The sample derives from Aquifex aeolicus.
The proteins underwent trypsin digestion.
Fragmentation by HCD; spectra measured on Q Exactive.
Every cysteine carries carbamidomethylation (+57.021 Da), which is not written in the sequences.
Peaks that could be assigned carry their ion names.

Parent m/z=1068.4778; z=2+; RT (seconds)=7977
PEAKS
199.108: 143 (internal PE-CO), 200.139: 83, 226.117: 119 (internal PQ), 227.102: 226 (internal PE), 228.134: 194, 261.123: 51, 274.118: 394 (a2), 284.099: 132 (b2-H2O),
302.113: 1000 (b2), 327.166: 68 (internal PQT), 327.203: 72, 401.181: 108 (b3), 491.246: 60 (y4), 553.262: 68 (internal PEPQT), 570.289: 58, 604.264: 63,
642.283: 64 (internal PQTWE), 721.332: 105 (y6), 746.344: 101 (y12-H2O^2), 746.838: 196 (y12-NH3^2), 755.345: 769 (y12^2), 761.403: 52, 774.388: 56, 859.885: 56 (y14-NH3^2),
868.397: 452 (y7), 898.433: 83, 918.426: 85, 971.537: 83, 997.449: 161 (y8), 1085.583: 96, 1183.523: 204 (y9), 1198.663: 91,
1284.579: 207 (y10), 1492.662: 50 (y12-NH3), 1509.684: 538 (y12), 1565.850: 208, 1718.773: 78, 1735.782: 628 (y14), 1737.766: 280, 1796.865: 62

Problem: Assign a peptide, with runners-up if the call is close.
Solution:
1) DWVPEPQTWEFTEENTK (very high)